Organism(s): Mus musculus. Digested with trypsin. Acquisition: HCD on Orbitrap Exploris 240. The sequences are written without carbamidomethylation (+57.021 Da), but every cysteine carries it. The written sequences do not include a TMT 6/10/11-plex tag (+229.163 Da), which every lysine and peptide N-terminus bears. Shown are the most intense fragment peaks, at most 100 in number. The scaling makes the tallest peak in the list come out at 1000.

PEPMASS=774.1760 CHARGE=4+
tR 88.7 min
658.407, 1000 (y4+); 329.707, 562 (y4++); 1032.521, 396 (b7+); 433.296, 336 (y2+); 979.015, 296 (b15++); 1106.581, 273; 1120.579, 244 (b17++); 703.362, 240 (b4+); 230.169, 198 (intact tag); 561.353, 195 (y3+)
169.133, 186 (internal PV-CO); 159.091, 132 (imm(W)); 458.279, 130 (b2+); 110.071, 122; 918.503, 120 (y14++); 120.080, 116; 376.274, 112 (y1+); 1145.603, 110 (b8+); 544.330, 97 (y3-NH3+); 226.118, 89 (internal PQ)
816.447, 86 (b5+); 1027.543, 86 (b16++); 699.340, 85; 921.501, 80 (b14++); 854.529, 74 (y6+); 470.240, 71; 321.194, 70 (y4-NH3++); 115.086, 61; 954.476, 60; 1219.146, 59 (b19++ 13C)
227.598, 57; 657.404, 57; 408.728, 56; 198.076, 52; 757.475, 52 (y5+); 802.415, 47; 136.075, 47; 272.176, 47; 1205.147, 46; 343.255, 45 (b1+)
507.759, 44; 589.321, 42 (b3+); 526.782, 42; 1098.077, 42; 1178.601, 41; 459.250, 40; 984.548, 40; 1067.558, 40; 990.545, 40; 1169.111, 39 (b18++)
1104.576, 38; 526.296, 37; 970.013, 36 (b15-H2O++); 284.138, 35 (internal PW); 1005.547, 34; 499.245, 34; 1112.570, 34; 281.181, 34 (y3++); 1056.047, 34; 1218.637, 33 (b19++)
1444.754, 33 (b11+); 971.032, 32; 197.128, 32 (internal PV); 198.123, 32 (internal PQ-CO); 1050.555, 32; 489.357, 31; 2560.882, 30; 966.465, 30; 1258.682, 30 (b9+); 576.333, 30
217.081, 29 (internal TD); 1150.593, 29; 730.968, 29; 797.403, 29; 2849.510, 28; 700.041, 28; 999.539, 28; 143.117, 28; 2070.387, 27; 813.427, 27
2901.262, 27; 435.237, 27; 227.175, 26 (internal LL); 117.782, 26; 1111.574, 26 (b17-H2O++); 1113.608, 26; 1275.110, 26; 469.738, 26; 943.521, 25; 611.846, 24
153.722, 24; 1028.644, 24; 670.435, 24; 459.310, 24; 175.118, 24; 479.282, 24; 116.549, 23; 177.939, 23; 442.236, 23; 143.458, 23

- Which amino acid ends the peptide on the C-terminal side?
  Lysine, K.

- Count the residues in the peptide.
  23 residues long.

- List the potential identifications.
  IDMNLTDLLGELQRDPWPVPQGK (confidence 0.99)